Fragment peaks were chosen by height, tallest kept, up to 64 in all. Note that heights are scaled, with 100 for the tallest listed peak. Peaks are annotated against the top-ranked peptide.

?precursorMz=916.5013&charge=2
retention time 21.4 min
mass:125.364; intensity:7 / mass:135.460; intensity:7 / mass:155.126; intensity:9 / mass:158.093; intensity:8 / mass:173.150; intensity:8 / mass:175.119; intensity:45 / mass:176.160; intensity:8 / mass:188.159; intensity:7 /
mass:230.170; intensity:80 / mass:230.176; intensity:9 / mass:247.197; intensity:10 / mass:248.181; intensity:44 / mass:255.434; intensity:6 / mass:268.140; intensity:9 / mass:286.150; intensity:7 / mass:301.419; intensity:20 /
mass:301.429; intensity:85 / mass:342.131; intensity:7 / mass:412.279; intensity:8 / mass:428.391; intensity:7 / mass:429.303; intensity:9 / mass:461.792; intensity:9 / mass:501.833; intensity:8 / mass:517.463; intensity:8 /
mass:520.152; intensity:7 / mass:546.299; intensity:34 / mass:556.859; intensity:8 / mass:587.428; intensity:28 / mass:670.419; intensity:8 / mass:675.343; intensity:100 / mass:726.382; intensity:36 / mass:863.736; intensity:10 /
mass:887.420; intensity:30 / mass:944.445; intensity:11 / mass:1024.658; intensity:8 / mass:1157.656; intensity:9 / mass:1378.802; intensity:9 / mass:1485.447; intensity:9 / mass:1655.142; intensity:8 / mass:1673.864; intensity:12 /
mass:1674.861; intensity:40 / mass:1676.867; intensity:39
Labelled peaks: [(158.093, "y1-NH3+"), (175.119, "y1+"), (230.170, "cleaved tag"), (286.150, "y2-NH3+"), (342.131, "internal PDE"), (546.299, "y5+"), (587.428, "b1+"), (675.343, "y6+"), (887.420, "y8+"), (1157.656, "b6+")]
Candidates:
* (tmt)-K(tmt)QETPDEVGSQR (confidence 0.90)
Intensity explained: 42% | Bonds covered: 5 of 11 | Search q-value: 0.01 | Species: Mus musculus | Residues whose order the peaks leave open: Q2-T4, P5-D6, V8-Q11

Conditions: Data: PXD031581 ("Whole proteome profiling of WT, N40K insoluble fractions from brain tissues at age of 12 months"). This one is from Mus musculus. Sample details: run type: fraction series; material: hippocampus; time: 12 months of age; extract: RIPA-insoluble fraction (8 M urea, 2% SDS); tmt mix: wild type and N40K transgenic; fraction: 34. Cleavage enzyme: trypsin. Note that the data were acquired on Q Exactive HF with HCD fragmentation.